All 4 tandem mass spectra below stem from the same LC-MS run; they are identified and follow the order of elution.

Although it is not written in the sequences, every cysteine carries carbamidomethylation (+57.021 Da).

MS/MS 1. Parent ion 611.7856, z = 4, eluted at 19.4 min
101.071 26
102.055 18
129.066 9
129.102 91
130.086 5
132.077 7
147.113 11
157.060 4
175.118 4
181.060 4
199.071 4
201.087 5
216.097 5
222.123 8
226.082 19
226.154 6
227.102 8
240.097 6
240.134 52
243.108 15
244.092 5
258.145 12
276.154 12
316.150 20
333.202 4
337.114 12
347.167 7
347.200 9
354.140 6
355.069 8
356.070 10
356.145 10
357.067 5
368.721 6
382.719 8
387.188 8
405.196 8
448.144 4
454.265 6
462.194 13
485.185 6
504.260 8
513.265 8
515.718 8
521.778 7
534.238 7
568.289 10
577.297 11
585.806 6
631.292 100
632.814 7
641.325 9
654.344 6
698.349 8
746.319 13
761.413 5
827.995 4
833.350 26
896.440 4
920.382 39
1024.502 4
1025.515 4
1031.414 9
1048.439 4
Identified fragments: imm Q (101.071) | a1 (102.055) | y1-H2O (129.102) | y1-NH3 (130.086) | y1 (147.113) | int. AE (201.087) | int. QS (216.097) | int. EN-H2O (226.082) | int. KP (226.154) | int. PE (227.102) | b2-H2O (240.134) | int. NQ (243.108) | int. EN (244.092) | b2 (258.145) | y2 (276.154) | y5 2+ (316.150) | b6-H2O 2+ (347.200) | int. PEE (356.145) | b7-H2O 2+ (382.719) | y3-H2O (387.188) | y3 (405.196) | int. PKEV (454.265) | int. PEEE (485.185) | b9-H2O 2+ (504.260) | b9 2+ (513.265) | y9-H2O 2+ (515.718) | y4 (534.238) | b10-H2O 2+ (568.289) | b10 2+ (577.297) | y5 (631.292) | b11-NH3 2+ (632.814) | b11 2+ (641.325) | int. PKEVAE (654.344) | b12 2+ (698.349) | y6 (746.319) | y7 (833.350) | y8 (920.382) | b9 (1025.515) | y9-NH3 (1031.414) | y9 (1048.439)
Call: EKPKEVAENQQNQSSDPEEEK isolated at M+1 0.90

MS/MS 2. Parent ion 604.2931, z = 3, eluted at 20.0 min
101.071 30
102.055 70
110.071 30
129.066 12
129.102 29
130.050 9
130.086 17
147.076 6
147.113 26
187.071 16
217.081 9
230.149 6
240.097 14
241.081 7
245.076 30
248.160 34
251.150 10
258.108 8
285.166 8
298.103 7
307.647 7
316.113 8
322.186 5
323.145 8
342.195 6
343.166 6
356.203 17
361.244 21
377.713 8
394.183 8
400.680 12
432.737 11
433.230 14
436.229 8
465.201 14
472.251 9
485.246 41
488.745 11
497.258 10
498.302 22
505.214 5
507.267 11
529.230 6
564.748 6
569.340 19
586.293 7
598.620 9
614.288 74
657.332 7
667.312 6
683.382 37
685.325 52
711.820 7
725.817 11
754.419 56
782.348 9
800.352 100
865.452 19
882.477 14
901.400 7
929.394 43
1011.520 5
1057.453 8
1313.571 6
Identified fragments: imm Q (101.071) | imm E (102.055) | imm H (110.071) | y1-H2O (129.102) | y1-NH3 (130.086) | y1 (147.113) | int. AD (187.071) | int. DE-CO (217.081) | y2-H2O (230.149) | int. EQ-H2O (240.097) | int. DE (245.076) | y2 (248.160) | int. HL (251.150) | int. EQ (258.108) | b2 (285.166) | int. EAD-H2O (298.103) | b5 2+ (307.647) | int. EAD (316.113) | int. AHL (322.186) | int. NAH (323.145) | y6 2+ (342.195) | b6 2+ (343.166) | b3 (356.203) | y3 (361.244) | y7 2+ (377.713) | int. ANAH (394.183) | b7 2+ (400.680) | y8-H2O 2+ (432.737) | y8-NH3 2+ (433.230) | int. NAHL (436.229) | b8 2+ (465.201) | b4 (485.246) | y9-H2O 2+ (497.258) | y4 (498.302) | b9 2+ (529.230) | b10 2+ (564.748) | y5 (569.340) | a5 (586.293) | prec-NH3 3+ (598.620) | b5 (614.288) | a6 (657.332) | b6-H2O (667.312) | y6 (683.382) | b6 (685.325) | b13 2+ (725.817) | y7 (754.419) | b7 (800.352) | y8-NH3 (865.452) | y8 (882.477) | a8 (901.400) | b8 (929.394) | y9 (1011.520) | b9 (1057.453) | b12 (1313.571)
Call: RQAEEADEQANAHLTK 0.99

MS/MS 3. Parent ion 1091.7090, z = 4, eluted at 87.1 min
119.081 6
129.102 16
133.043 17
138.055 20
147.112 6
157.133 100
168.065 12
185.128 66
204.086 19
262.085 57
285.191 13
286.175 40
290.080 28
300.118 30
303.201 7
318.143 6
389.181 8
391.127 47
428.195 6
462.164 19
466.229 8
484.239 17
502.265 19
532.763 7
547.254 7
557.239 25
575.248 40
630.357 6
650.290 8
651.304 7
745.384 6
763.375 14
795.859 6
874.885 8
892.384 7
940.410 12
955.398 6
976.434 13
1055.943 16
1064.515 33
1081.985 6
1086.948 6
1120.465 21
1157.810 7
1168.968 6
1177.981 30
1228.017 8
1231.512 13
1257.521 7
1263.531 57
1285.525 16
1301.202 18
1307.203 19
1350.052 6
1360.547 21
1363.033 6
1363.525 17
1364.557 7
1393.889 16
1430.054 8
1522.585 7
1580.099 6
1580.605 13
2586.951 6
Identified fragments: y1-H2O (129.102) | imm C(cam) (133.043) | y1 (147.112) | a2 (157.133) | b2 (185.128) | int. TC (262.085) | b3 (286.175) | int. CE (290.080) | int. PGY (318.143) | int. PGYA (389.181) | int. TCE (391.127) | b4-H2O (428.195) | y8 2+ (484.239) | int. PGYAL (502.265) | y9 2+ (532.763) | a5 (547.254) | b5-H2O (557.239) | b5 (575.248) | int. PGYALK (630.357) | y5 (650.290) | y6 (763.375) | y13 2+ (795.859) | y15 2+ (874.885) | b8 (892.384) | y16 2+ (940.410) | b17 2+ (955.398) | y18 2+ (1055.943) | y9 (1064.515) | prec-H2O 4+ (1086.948) | y19 2+ (1120.465) | y30 3+ (1157.810) | y20-H2O 2+ (1168.968) | y20 2+ (1177.981) | y33 3+ (1263.531) | y26 2+ (1522.585) | y27 2+ (1580.099) | y27 2+ M+1 (1580.605)
Call: ALTCEPGYALKDGECEDVDECAMGTHTCQPGFLCQNTK isolated at M+1 0.90

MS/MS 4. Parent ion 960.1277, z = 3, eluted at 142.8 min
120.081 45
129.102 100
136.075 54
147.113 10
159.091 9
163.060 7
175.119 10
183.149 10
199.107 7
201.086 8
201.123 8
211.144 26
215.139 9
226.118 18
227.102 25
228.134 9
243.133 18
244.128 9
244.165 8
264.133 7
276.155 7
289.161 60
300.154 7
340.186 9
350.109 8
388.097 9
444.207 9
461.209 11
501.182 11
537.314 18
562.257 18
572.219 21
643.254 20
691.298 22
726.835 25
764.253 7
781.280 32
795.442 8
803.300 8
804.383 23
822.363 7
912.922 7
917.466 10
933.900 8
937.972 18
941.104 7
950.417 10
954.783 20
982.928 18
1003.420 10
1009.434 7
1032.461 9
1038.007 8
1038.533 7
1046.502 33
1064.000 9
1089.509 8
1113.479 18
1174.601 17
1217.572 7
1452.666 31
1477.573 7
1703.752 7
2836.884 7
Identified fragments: y1 (175.119) | b2-H2O (226.118) | b2-NH3 (227.102) | b2 (244.128) | y2 (289.161) | b4 (444.207) | y4 (461.209) | y5 (562.257) | y6 (691.298) | b7 (803.300) | y7 (804.383) | y8 (917.466) | y17 2+ (937.972) | b9 (1003.420) | y9 (1046.502) | y10 (1174.601) | y22 2+ (1217.572) | b14 (1477.573) | b16 (1703.752)
Call: KDAEEDDSLANSSDLLKELLETGDNR isolated at M+1 0.90

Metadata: The analysed material came from Homo sapiens. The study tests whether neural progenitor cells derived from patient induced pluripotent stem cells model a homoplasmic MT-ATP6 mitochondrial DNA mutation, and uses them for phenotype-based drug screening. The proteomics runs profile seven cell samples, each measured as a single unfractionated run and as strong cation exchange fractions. Sample conditions: method: strong cation exchange fractionation; extract: strong cation exchange peptide fraction; fraction: SCX fraction 4. Proteins were digested with trypsin. Which fragmentation method? HCD.